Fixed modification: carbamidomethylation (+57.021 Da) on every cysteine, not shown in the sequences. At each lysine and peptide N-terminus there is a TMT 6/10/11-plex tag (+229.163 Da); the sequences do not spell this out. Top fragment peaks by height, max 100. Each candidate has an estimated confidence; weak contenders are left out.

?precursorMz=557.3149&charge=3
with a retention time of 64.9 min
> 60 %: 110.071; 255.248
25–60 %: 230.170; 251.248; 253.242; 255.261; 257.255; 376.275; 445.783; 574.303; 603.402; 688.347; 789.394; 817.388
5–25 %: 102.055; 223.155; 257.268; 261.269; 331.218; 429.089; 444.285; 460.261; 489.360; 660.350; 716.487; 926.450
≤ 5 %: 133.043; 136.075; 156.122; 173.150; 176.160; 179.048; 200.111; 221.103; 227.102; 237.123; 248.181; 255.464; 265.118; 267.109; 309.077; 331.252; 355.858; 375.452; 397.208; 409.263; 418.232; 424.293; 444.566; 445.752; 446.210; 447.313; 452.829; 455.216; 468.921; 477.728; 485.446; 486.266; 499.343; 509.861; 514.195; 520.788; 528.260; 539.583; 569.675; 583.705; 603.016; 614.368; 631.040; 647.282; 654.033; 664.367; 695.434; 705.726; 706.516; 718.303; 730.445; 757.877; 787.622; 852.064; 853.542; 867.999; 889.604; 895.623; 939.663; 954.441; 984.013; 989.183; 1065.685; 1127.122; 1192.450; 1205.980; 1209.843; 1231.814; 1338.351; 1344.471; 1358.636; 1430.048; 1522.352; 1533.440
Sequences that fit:
1. TENNEHINLK (prob. 99%)
Calculated monoisotopic mass: 1668.9201 Da
Error: +1.7 ppm
Share of listed intensity explained: 47%
Backbone bonds with an ion: 9 of 9
Observed mass: 1668.923 Da
Residues the ladder does not order: none
Peak identities:
  376.275 y1
  489.360 y2
  603.402 y3
  716.487 y4
  853.542 y5
  331.218 b1
  460.261 b2
  574.303 b3
  688.347 b4
  817.388 b5
  954.441 b6
  477.728 b6^2
  660.350 a4
  789.394 a5
  926.450 a6
  102.055 imm. E
  110.071 imm. H
  230.170 cleaved tag

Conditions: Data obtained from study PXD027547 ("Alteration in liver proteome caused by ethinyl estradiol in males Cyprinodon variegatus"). Organism of origin: Cyprinodon variegatus. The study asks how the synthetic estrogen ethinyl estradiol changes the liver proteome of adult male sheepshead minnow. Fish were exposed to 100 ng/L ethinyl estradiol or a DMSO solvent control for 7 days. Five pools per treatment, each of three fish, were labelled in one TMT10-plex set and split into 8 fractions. Conditions of this sample: run type: fraction series; material: liver; sex: male; TMT mix: 5 ethinyl estradiol 100 ng/L pools and 5 solvent control (DMSO) pools; time: 7 days exposure. The proteins underwent trypsin digestion. Which instrument? LTQ Orbitrap Elite.